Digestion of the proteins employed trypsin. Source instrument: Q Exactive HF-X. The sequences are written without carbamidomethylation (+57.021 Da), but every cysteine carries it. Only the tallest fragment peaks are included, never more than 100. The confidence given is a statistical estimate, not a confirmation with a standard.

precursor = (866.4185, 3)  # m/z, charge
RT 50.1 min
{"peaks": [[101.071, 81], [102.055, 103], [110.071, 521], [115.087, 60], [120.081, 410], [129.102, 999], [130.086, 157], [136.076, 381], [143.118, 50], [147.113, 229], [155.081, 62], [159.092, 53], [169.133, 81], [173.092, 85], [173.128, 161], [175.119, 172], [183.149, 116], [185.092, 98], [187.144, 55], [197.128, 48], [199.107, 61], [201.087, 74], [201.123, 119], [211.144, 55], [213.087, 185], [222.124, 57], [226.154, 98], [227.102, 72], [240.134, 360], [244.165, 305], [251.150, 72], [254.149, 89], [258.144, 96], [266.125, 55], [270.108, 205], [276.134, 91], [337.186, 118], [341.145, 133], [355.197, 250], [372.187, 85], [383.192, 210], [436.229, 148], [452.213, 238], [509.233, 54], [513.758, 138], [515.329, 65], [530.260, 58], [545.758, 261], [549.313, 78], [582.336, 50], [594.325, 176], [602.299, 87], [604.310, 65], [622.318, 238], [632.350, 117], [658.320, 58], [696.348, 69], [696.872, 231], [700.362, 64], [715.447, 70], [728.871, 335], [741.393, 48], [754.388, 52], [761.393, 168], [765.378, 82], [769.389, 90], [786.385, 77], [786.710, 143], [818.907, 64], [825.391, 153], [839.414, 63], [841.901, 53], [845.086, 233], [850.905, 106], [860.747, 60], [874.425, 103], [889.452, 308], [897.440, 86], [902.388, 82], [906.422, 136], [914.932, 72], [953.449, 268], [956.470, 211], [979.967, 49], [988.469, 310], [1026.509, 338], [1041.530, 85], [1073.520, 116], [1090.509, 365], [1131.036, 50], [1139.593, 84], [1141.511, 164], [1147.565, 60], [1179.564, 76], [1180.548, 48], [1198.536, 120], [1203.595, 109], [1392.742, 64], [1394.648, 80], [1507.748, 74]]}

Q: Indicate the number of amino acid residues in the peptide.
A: Length: 23 residues.

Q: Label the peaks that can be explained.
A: 175.119 [y1]; 436.229 [y4]; 549.313 [y5]; 696.348 [y6]; 825.391 [y7]; 953.449 [y8]; 1090.509 [y9]; 545.758 [y9²⁺]; 1203.595 [y10]; 602.299 [y10²⁺]; 700.362 [y12²⁺]; 728.871 [y13²⁺]; 786.385 [y14²⁺]; 850.905 [y15²⁺]; 914.932 [y16²⁺]; 988.469 [y17²⁺]; 1073.520 [y19²⁺]; 1131.036 [y20²⁺]; 1179.564 [y21²⁺]; 786.710 [y21³⁺]; 240.134 [b2]; 337.186 [b3]; 452.213 [b4]; 509.233 [b5]; 622.318 [b6]; 769.389 [b7]; 897.440 [b8]; 1141.511 [b10]; 1198.536 [b11]; 1394.648 [b13]; 1507.748 [b14]; 632.350 [y6-CH4SO]; 761.393 [y7-CH4SO]; 889.452 [y8-CH4SO]; 1026.509 [y9-CH4SO]; 513.758 [y9-CH4SO²⁺]; 1139.593 [y10-CH4SO]; 1392.742 [y13-CH4SO]; 696.872 [y13-CH4SO²⁺]; 754.388 [y14-CH4SO²⁺]; 818.907 [y15-CH4SO²⁺]; 841.901 [y15-H2O²⁺]; 906.422 [y16-NH3²⁺]; 956.470 [y17-CH4SO²⁺]; 1147.565 [y21-CH4SO²⁺]; 222.124 [b2-H2O]; 604.310 [b6-H2O]; 594.325 [a6]; 741.393 [a7]; 845.086 [precursor-CH4SO³⁺]; 860.747 [precursor-NH3³⁺]; 155.081 [GP internal]; 169.133 [PV-CO internal]; 185.092 [PD-CO internal]; 197.128 [PV internal]; 213.087 [PD internal]; 226.154 [KP internal]; 251.150 [IH internal]; 254.149 [GPV internal]; 266.125 [HQ internal]; 270.108 [PDG internal]; 276.134 [FQ internal]; 383.192 [PDGI internal]; 530.260 [PDGIF internal]; 658.320 [PDGIFQ internal]; 101.071 [immonium Q]; 102.055 [immonium E]; 110.071 [immonium H]; 120.081 [immonium F]

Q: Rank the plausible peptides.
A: [Gln->pyro-Glu]-QKPDGIFQEDGPVIHQEM[Oxidation]IGGFR
Conf.: 0.99